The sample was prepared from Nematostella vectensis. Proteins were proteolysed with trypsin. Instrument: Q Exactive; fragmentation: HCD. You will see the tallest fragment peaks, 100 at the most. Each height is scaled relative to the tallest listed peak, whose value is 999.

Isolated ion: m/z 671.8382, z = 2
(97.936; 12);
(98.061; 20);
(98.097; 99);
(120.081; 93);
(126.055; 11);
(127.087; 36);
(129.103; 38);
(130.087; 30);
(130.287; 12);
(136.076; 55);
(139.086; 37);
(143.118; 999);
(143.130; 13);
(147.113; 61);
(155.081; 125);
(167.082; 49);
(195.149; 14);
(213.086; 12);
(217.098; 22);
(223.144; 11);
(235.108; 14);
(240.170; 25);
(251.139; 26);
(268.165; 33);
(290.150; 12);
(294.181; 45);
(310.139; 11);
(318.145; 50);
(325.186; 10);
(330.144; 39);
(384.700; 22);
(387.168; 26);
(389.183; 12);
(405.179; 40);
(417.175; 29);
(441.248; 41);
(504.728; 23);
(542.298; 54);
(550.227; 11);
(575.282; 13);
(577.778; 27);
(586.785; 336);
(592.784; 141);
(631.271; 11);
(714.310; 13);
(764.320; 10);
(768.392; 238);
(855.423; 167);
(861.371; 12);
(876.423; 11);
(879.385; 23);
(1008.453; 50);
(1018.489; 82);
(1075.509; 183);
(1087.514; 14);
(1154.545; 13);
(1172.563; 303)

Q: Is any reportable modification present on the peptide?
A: Yes, the following: carbamidomethylation on the N-terminus.

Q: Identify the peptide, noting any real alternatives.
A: (+57.02)-LPGYSPETFFK (confidence 85%)

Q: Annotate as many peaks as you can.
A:
imm F	120.081
int(PG-28)	127.087
y(1)-18	129.103
y(1)-17	130.087
imm Y	136.076
a(1)	143.118
y(1)	147.113
int(PG)	155.081
a(2)	240.170
b(2)	268.165
y(2)	294.181
int(PGY)	318.145
b(3)	325.186
y(6)^2	384.700
int(PGYS)	405.179
y(3)	441.248
y(4)	542.298
b(5)	575.282
y(10)-18^2	577.778
y(10)^2	586.785
int(PGYSPE)	631.271
y(6)	768.392
y(7)	855.423
y(8)	1018.489
y(9)	1075.509
y(10)-18	1154.545
y(10)	1172.563

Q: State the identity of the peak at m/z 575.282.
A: The ion b(5) accounts for m/z 575.282: the first 5 residues (LPGYS), charge 1+.

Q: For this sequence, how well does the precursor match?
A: The calculated m/z comes out at 671.8375, for an error of +1.0 ppm.

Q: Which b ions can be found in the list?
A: b2, b3 and b5.